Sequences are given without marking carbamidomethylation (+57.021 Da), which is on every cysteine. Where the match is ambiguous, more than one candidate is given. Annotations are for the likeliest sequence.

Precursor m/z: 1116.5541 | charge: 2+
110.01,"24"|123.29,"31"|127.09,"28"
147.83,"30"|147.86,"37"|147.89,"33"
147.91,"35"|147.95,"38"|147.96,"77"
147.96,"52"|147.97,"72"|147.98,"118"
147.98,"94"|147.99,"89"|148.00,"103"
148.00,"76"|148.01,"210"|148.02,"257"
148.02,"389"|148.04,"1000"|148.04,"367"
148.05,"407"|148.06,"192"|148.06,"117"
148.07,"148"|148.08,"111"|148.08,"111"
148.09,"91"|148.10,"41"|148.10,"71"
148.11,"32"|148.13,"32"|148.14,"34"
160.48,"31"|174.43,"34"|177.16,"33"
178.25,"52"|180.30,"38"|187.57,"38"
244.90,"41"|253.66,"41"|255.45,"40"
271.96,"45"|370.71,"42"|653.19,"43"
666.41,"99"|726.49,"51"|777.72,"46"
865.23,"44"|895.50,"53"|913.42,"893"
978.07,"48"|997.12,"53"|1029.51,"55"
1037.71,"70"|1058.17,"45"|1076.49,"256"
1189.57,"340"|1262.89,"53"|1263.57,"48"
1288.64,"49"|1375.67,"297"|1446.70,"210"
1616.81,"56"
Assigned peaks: y8 = 913.42 | y9 +Y = 1076.49 | y10 +L = 1189.57 | y11 +V = 1288.64 | y12 +S = 1375.67 | y13 +A = 1446.70 | y15 +GL = 1616.81
Interpretation: SVNSLDGLASVLYPGCDTLDK[Label:13C(6)15N(2)], 85%
Mods: a heavy SILAC label on K21
Calculated mass: 2231.0871 Da
Error: +2.9 ppm
Protein: Fatty acid CoA ligase Acsl3 (ACSL3, O95573)
Observed mass: 2231.094 Da
Residues the ladder does not order: S1-D6, G7-L8, P14-K21

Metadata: Material from Homo sapiens was analysed. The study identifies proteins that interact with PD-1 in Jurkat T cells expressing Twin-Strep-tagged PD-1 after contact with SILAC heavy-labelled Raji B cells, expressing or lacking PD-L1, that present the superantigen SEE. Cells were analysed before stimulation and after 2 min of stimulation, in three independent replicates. The sample: strain: Jurkat T cells with heavy-labelled Raji B cells; material: PD-1-OST affinity-purified complexes from cell lysate; extract: Strep-Tactin affinity purification. The proteins underwent trypsin digestion. The mass spectrometer was Orbitrap Fusion Lumos. Where isotope peaks gave a fragment's charge, it was converted to its singly charged m/z.